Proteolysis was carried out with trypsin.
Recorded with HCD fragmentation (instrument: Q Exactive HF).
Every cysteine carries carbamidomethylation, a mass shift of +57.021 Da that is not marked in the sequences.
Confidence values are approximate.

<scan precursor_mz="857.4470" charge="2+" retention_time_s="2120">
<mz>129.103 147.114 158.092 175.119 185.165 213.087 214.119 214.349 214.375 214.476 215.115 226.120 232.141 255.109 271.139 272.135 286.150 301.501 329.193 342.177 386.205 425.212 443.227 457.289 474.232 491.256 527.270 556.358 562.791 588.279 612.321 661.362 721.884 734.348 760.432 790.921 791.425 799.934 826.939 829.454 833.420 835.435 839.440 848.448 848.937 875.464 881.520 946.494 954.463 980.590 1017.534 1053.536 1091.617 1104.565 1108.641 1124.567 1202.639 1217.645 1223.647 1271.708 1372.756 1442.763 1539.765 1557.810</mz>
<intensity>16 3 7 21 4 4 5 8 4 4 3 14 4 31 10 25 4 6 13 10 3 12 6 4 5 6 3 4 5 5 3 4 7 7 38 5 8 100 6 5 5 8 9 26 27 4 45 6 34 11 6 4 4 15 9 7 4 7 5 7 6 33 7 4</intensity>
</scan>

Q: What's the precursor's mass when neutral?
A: 1712.879 Da. Working: subtract the proton mass 1.00728 from the m/z, then multiply by 2.

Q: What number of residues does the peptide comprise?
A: The peptide is 17 residues long.

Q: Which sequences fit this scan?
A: DRPQLSAADVAVSTAGR [99%]

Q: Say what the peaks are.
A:
158.092 y1-NH3+
175.119 y1+
215.115 y2-NH3+
226.120 internal PQ
232.141 y2+
255.109 b2-NH3+
272.135 b2+
286.150 y3-NH3+
474.232 y5-NH3+
491.256 y5+
527.270 b10++
562.791 b11++
612.321 b12++
661.362 y7+
721.884 y15++
760.432 y8+
790.921 y16-H2O++
791.425 y16-NH3++
799.934 y16++
839.440 b8+
848.448 parent-H2O++
848.937 parent-NH3++
875.464 y9+
946.494 y10+
954.463 b9+
1017.534 y11+
1053.536 b10+
1104.565 y12+
1124.567 b11+
1217.645 y13+
1223.647 b12+
1442.763 y15+
1539.765 b16+

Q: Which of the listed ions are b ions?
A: b2, b8, b9, b10, b11, b12 and b16.

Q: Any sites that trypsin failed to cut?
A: No, none.